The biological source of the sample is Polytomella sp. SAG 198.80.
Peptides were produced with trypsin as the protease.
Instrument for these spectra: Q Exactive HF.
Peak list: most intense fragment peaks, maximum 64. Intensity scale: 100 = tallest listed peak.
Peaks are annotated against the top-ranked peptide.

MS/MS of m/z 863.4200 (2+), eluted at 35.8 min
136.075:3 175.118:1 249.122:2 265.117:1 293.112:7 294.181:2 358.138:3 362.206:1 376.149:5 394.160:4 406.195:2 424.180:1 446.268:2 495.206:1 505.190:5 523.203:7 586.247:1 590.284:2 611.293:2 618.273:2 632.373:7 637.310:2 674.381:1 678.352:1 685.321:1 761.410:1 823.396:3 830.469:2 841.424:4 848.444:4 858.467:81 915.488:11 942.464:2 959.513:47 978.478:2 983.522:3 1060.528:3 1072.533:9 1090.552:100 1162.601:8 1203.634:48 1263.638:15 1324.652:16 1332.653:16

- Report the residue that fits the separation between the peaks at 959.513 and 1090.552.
  That is a gap of 131.039, so it matches methionine (M) (residue mass 131.040).

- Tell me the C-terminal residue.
  R (arginine).

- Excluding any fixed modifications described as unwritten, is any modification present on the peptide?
  No, none to report.

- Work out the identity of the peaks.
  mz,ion
136.075,Y immonium
175.118,y1
265.117,int(TY)
293.112,int(YE)
376.149,b3-H2O
394.160,b3
406.195,int(YEI)
446.268,y4
495.206,a4
505.190,b4-H2O
523.203,b4
618.273,b5-H2O
632.373,y6
761.410,y7
858.467,y8
959.513,y9
1072.533,y10-H2O
1090.552,y10
1203.634,y11

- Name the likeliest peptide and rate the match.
  1. ETYEIMTPESVGLTR	0.98

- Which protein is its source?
  2-isopropylmalate synthase (PPAR00522_LOCUS18002, A0A7S0VD69, Polytomella parva), residues 373 to 387.

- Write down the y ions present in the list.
  y1, y4, y6, y7, y8, y9, y10 and y11.

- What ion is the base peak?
  m/z 1090.552, ion y10, the last 10 residues (MTPESVGLTR), charge 1+.